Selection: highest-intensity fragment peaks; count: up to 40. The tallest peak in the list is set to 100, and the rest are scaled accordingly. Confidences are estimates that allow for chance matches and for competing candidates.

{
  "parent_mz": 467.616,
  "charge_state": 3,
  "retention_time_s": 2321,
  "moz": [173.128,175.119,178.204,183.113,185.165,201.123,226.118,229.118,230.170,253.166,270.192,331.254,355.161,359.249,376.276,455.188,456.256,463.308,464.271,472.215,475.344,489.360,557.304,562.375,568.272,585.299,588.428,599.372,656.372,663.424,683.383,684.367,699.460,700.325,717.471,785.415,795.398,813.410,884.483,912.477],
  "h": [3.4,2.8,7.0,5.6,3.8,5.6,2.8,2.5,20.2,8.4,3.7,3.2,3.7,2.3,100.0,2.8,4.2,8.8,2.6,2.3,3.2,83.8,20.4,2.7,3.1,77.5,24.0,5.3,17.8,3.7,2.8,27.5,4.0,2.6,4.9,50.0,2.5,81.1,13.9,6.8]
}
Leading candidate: IREGEVEVLK(+229.16) [99%]
Mods: a TMT 6/10/11-plex tag on K10; Calculated monoisotopic mass: 1399.8238 Da; Backbone bonds with an ion: 7 of 9; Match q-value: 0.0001; Organism: Mus musculus
Fragment ions:
- 201.123: int EV-CO
- 229.118: int EV
- 230.170: intact tag
- 253.166: b2-NH3
- 270.192: b2
- 359.249: y1-NH3
- 376.276: y1
- 456.256: b4
- 472.215: int REGE
- 489.360: y2
- 557.304: a5
- 568.272: b5-NH3
- 585.299: b5
- 588.428: y3
- 656.372: a6
- 684.367: b6
- 699.460: y4-H2O
- 717.471: y4
- 785.415: a7
- 795.398: b7-H2O
- 813.410: b7
- 884.483: a8
- 912.477: b8

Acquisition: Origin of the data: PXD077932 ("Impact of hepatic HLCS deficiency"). Sample species: Mus musculus. Conditions of this sample: run type: fraction series; material: liver; genotype: Hlcs floxed; time: 24 h fasted; tmt mix: eGFP-injected control and iCre-injected Hlcs liver knockout; fraction: 10. The peptides come from proteins digested with trypsin. The peptide ions were fragmented by HCD; the mass spectrometer was Orbitrap Fusion Lumos.